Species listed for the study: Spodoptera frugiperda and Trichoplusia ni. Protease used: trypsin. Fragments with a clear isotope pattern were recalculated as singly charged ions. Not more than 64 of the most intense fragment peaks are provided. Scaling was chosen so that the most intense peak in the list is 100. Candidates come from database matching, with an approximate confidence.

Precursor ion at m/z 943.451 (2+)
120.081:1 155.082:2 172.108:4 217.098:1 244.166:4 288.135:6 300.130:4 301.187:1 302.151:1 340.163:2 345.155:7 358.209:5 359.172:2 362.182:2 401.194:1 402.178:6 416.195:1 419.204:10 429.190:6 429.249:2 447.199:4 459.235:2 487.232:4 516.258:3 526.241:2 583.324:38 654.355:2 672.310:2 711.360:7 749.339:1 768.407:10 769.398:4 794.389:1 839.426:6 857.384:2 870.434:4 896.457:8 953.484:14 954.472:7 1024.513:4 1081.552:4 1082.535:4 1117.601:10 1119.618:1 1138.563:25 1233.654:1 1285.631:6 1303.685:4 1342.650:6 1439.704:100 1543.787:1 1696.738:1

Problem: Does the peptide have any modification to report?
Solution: No modifications to list.

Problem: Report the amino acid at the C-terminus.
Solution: K, lysine.

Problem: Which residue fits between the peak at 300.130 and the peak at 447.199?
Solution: Observed 147.069, residue mass 147.068, matched to phenylalanine (F).

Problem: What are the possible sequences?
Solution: GGAGGFPGFGGAGGAGGAPGAGGPK
Chance of being right: 0.99

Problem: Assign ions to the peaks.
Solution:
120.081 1 immonium F
155.082 2 internal-PG
172.108 4 ?
217.098 1 ?
244.166 4 y_2
288.135 6 ?
300.130 4 b_5
301.187 1 y_3
302.151 1 internal-GFP
340.163 2 internal-PGAGG
345.155 7 ?
358.209 5 y_4
359.172 2 internal-GGFP
362.182 2 ?
401.194 1 ?
402.178 6 ?
416.195 1 internal-PGFGG
419.204 10 a_6
429.190 6 b_6-H2O
429.249 2 y_5
447.199 4 b_6
459.235 2 ?
487.232 4 internal-PGFGGA
516.258 3 ?
526.241 2 b_7-H2O
583.324 38 y_7
654.355 2 y_8
672.310 2 ?
711.360 7 ?
749.339 1 ?
768.407 10 y_10
769.398 4 ?
794.389 1 ?
839.426 6 y_11
857.384 2 ?
870.434 4 ?
896.457 8 y_12
953.484 14 y_13
954.472 7 ?
1024.513 4 y_14
1081.552 4 y_15
1082.535 4 ?
1117.601 10 ?
1119.618 1 ?
1138.563 25 y_16
1233.654 1 ?
1285.631 6 y_17
1303.685 4 ?
1342.650 6 y_18
1439.704 100 y_19
1543.787 1 ?
1696.738 1 ?

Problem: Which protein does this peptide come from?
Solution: STI1 domain-containing protein (LOC113497270, A0A7E5VWR0, Trichoplusia ni), residues 363 to 387.

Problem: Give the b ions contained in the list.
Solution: b5 and b6.

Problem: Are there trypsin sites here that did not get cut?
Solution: Zero missed sites.